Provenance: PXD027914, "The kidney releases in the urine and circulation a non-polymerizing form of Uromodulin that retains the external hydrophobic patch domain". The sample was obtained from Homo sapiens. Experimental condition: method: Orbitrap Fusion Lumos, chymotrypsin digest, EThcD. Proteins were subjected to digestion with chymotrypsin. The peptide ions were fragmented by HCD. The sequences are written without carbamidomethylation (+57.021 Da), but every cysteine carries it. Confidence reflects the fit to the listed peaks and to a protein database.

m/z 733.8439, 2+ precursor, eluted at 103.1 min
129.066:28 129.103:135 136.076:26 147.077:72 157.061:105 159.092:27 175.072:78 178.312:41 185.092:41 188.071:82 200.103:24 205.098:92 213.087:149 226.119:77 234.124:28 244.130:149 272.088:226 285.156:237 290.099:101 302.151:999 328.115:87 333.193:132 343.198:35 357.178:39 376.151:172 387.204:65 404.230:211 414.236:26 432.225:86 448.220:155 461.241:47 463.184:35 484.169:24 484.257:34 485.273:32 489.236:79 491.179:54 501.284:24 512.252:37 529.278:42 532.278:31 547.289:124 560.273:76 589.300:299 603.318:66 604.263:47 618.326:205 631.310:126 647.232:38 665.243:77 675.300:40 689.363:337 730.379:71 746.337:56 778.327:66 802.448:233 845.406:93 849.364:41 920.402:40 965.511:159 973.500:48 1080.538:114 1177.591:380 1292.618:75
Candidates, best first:
1. SSDPDYLAAVDKW, probability 0.99
Modified residues: none
Molecular formula: C66H95N15O23
Monoisotopic mass: 1465.6725 Da
Precursor mass error: +0.5 ppm
Cleavages seen: 11 of 12
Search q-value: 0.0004
Protein match: Beta-galactosidase (GLB1, P16278)
Residues: 149-161
Cleavage: one end was not made by the enzyme
Order not shown by the fragments: none
Labelled peaks:
  205.098 y1 +W
  333.193 y2 +K
  448.220 y3 +D
  547.289 y4 +V
  618.326 y5 +A
  689.363 y6 +A
  802.448 y7 +L
  965.511 y8 +Y
  1080.538 y9 +D
  1177.591 y10 +P
  589.300 y10²⁺
  1292.618 y11 +D
  175.072 b2 +SS
  290.099 b3 +D
  665.243 b6 +PDY
  778.327 b7 +L
  849.364 b8 +A
  920.402 b9 +A
  529.278 y4-H2O
  157.061 b2-H2O
  272.088 b3-H2O
  484.169 b5-H2O
  647.232 b6-H2O
  147.077 a2
  185.092 int(DP-CO)
  213.087 int(DP)
  244.130 int(DK)
  328.115 int(DPD)
  343.198 int(VDK)
  357.178 int(AAVD)
  376.151 int(PDY)
  414.236 int(AVDK)
  489.236 int(PDYL)
  491.179 int(DPDY)
  560.273 int(PDYLA)
  631.310 int(PDYLAA)
  136.076 immonium Y
  159.092 immonium W